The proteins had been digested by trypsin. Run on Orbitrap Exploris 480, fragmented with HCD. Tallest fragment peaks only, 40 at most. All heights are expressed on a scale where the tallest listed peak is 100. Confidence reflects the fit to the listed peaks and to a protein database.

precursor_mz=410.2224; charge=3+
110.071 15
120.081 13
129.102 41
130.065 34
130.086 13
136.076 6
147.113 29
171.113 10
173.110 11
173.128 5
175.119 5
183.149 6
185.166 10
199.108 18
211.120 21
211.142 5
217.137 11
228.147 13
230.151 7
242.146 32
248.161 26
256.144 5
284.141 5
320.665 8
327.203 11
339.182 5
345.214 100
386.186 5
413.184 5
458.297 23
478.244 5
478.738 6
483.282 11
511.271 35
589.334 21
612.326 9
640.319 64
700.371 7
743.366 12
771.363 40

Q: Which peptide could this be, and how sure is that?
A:
#1 ARPWEMLPTK	0.99

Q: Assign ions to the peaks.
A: 147.113 [y1], 248.161 [y2], 345.214 [y3], 173.110 [y3 2+], 458.297 [y4], 589.334 [y5], 228.147 [b2], 511.271 [b4], 256.144 [b4 2+], 640.319 [b5], 320.665 [b5 2+], 771.363 [b6], 386.186 [b6 2+], 129.102 [y1-H2O], 130.086 [y1-NH3], 230.151 [y2-H2O], 327.203 [y3-H2O], 700.371 [y6-H2O], 211.120 [b2-NH3], 483.282 [a4], 612.326 [a5], 743.366 [a6], 171.113 [int(PT-CO)], 183.149 [int(LP-CO)], 199.108 [int(PT)], 211.142 [int(LP)], 284.141 [int(PW)], 413.184 [int(PWE)]

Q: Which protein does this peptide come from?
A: Filamin-binding LIM protein 1 (Fblim1, Q71FD7), residues 40 to 49.

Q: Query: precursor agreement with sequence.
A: By calculation the m/z is 410.2217, which means an error of +1.6 ppm.

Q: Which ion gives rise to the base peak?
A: The peak at m/z 345.214 is assigned to y3, which represents the last 3 residues (PTK), charge 1+.